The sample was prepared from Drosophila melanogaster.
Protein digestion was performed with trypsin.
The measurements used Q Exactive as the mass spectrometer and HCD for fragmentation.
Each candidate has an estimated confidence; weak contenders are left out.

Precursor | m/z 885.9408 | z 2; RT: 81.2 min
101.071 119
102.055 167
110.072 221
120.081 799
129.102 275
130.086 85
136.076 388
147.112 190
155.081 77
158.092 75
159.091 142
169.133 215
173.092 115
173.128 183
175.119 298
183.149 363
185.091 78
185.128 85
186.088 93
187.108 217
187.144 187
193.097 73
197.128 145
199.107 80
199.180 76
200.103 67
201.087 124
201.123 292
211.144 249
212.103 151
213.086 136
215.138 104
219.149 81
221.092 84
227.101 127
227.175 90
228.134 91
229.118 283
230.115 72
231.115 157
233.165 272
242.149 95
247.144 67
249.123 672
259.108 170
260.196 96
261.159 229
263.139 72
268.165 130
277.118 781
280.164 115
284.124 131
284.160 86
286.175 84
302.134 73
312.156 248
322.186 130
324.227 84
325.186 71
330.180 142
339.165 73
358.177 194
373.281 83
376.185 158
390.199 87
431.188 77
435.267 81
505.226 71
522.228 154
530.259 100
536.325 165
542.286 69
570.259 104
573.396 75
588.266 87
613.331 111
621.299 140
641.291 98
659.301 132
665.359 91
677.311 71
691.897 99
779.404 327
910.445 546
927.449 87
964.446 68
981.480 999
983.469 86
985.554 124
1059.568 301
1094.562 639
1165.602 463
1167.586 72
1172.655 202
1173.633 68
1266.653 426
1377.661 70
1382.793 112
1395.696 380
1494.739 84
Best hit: EFVETALAMNETLFR [99%]
Modifications: none
Elemental formula: C79H123N19O25S
Calculated monoisotopic mass: 1769.8658 Da
Precursor error: +0.7 ppm
Share of listed intensity explained: 58%
Cleavages seen: 13 of 14
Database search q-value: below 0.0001
Protein: Polyadenylate-binding protein 2 (Pabp2, Q7KNF2)
Position in protein: 148-162
What each peak is: y8+ 981.480, Imm-F 120.081, b2+ 277.118, a2+ 249.123, y9+ 1094.562, y7+ 910.445, y10+ 1165.602, y11+ 1266.653, y12+ 1395.696, y6+ 779.404, y1+ 175.119, int VE-CO 201.123, int VE 229.118, int LF-CO 233.165, int LF 261.159, b3-H2O+ 358.177, int TL-CO 187.144, b2-H2O+ 259.108, a1+ 102.055, y4+ 536.325, b3+ 376.185, int TL-H2O 197.128, b6-H2O+ 659.301, int ETA-H2O 284.124, int TAL-H2O 268.165, y2+ 322.186, int TA 173.092, int TL 215.138, y5+ 665.359, b5-H2O+ 588.266, int AL 185.128, int TAL 286.175, y13+ 1494.739, y3+ 435.267, int FV-CO 219.149, int TA-H2O 155.081, y1-NH3+ 158.092, int ETA 302.134, b4+ 505.226, b6+ 677.311, y12-H2O+ 1377.661, y8-NH3+ 964.446, int FV 247.144